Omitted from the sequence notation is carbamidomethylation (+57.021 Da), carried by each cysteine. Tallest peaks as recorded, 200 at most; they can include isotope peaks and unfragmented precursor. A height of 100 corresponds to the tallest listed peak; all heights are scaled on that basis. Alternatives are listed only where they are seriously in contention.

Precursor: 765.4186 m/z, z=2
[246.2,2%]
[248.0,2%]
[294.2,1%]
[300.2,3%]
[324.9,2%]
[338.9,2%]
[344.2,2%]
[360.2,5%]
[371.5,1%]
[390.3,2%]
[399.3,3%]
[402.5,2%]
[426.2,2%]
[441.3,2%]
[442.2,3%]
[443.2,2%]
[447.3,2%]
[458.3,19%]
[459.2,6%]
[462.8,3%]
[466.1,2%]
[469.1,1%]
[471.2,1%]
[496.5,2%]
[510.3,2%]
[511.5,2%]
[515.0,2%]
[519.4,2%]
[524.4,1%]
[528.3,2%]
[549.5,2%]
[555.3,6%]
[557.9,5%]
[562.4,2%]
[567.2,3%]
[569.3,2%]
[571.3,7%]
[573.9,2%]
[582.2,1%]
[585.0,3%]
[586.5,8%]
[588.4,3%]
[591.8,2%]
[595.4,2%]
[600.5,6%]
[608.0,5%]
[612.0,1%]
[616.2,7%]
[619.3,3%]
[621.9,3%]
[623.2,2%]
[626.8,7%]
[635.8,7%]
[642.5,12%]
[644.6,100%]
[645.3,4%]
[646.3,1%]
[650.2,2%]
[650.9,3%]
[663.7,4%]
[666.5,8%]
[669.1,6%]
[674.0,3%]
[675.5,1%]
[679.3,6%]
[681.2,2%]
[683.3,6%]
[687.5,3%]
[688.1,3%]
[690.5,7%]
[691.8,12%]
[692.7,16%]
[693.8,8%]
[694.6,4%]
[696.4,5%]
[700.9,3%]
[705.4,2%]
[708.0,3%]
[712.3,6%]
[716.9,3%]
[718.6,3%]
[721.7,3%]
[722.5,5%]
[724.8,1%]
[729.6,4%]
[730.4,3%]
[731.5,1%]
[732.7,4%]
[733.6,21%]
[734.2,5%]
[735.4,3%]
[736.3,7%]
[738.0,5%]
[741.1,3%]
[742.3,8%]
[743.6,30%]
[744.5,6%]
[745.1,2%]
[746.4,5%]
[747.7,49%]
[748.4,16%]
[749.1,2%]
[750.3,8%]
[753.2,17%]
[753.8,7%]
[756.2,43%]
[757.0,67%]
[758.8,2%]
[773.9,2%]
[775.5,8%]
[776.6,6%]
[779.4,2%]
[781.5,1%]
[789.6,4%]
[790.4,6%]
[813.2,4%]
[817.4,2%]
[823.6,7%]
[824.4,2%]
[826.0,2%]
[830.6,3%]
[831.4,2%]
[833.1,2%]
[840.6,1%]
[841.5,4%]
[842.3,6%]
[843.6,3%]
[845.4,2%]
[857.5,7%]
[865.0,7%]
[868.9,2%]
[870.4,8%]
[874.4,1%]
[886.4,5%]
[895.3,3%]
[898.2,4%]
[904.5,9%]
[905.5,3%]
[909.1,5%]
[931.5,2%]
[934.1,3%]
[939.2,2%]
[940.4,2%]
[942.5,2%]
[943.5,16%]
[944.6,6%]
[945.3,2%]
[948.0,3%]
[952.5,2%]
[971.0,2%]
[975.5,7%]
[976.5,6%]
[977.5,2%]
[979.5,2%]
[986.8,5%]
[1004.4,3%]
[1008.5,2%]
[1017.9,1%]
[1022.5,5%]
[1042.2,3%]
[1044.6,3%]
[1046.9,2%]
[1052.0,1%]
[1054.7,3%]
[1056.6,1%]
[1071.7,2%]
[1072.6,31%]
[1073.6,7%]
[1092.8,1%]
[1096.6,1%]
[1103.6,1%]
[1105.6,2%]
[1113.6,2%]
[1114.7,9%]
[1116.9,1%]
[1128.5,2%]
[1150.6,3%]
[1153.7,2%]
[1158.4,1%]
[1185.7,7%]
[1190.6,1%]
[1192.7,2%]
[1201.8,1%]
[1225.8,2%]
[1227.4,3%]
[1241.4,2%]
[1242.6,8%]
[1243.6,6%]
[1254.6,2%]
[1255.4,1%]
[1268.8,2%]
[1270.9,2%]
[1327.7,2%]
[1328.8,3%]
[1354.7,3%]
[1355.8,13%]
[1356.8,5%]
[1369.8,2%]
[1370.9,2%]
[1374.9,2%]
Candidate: LEGVRAETSELGLR (99%)
Molecular formula: C64H112N20O23
Monoisotopic mass: 1528.8209 Da
Precursor mass error: +1.1 ppm
Share of listed intensity explained: 29%
Organism: Rattus norvegicus
Measured neutral mass: 1528.823 Da
Assigned peaks: 300.2 [b3], 399.3 [b4], 458.3 [y4], 459.2 [y4 M+1], 555.3 [b5], 644.6 [y12 2+], 756.2 [parent-H2O 2+], 775.5 [y7], 904.5 [y8], 905.5 [y8 M+1], 943.5 [b9], 944.6 [b9 M+1], 975.5 [y9], 1072.6 [b10], 1073.6 [b10 M+1], 1114.7 [y10-NH3], 1185.7 [b11], 1242.6 [b12], 1243.6 [b12 M+1], 1355.8 [b13], 1356.8 [b13 M+1]

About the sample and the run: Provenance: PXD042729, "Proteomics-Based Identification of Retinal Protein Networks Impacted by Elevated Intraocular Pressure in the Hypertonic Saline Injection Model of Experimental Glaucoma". Species sampled: Rattus norvegicus. Sample details: strain: Brown Norway; material: retina; health: ocular hypertension; treatment: hypertonic saline episcleral vein injection; time: 3 weeks after ocular hypertension. Proteins were digested with trypsin. Mass spectrometer: LTQ Orbitrap Velos. Fragment masses are of low resolution, good to about 0.5 m/z.